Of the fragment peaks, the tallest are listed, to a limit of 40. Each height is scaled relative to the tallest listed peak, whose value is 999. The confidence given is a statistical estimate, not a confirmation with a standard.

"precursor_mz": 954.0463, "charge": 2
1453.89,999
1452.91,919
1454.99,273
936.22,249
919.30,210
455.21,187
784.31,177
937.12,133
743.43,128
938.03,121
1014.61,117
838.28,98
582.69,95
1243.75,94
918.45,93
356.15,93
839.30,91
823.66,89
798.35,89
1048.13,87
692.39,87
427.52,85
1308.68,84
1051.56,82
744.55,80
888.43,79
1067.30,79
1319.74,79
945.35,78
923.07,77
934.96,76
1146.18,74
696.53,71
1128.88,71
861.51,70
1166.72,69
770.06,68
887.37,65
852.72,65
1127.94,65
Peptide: VGGGALPLDGDLVLVDLVGK (60%); something else (40%)
Peak identities: 455.21 [b(6)] | 743.43 [y(7)] | 744.55 [y(7) isotope] | 1452.91 [y(14)] | 1453.89 [y(14) isotope]

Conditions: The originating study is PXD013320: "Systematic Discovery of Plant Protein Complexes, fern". Species of origin: Ceratopteris richardii. The protein sample was treated with trypsin for digestion. Instrument of acquisition: Orbitrap Fusion. Fragments were measured at unit resolution, so match them within 0.5 m/z.